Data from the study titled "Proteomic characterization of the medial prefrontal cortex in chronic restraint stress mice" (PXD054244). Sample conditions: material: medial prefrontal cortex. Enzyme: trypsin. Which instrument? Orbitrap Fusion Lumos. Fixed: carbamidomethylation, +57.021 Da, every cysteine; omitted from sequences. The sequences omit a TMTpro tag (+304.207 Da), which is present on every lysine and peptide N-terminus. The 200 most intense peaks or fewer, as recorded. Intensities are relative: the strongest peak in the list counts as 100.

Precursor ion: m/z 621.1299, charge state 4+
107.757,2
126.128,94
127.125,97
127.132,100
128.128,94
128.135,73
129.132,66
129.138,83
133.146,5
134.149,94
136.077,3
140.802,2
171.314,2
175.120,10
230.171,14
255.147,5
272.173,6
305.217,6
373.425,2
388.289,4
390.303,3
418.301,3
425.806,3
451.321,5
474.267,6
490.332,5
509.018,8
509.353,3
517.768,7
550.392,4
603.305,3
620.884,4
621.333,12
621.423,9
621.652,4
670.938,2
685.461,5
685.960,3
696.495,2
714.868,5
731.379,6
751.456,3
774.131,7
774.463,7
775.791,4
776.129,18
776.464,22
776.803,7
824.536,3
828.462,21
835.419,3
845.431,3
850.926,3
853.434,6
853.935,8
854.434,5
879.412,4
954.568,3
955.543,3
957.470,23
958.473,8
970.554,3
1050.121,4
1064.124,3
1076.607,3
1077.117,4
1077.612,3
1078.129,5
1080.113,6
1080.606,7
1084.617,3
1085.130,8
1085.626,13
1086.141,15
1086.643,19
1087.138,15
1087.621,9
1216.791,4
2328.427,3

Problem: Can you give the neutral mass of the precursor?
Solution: It comes to 2480.490 Da, via (m/z − 1.00728) × 4.

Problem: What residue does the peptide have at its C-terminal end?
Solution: The residue is arginine (R).

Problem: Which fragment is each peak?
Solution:
mz,ion
175.120,y1 +R
272.173,y2 +P
474.267,y4 +TT
603.305,y5 +E
731.379,y6 +Q
957.470,y8 +PE
418.301,b1 +I
425.806,b2²⁺ +K
490.332,b3²⁺ +E
509.018,b5³⁺ +LK
255.147,y2-NH3
390.303,a1
305.217,cleaved tag
126.128,reporter
127.125,reporter
127.132,reporter
128.128,reporter
128.135,reporter
129.132,reporter
129.138,reporter
133.146,reporter
134.149,reporter
509.353,b5³⁺ iso1
958.473,y8 iso1

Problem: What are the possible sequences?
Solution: IKELKPEQETTPR, 99%